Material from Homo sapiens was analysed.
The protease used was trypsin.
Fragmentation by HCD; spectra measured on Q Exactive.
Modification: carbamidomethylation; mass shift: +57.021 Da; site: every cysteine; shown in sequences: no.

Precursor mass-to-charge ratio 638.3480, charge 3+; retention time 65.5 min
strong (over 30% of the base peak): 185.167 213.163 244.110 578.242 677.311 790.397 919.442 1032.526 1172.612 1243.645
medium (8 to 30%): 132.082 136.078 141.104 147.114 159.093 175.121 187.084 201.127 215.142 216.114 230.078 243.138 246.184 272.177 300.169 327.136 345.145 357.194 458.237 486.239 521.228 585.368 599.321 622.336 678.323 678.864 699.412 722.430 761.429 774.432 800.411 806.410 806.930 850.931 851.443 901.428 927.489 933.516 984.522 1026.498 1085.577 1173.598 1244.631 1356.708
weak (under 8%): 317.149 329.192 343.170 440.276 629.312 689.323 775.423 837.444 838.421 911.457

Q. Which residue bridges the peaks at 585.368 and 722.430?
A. The observed gap, 137.062, agrees with the residue mass of histidine (H), 137.059.

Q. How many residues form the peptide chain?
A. Residues: 18.

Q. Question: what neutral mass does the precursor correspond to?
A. Result 1912.022 Da; calc: (m/z − 1.00728) × 3.

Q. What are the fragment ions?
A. [(147.114, "y1 +K"), (246.184, "y2 +V"), (585.368, "y5 +PEL"), (722.430, "y6 +H"), (837.444, "y7 +D"), (984.522, "y8 +F"), (1085.577, "y9 +T"), (1172.612, "y10 +S"), (1243.645, "y11 +A"), (622.336, "y11++"), (1356.708, "y12 +I"), (678.864, "y12++"), (800.411, "y15++ +GGE"), (850.931, "y16++ +T"), (213.163, "b2 +LV"), (1173.598, "b12-H2O"), (185.167, "a2"), (345.145, "internal TGGE")]

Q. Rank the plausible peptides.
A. LVTGGEIASTFDHPELVK, confident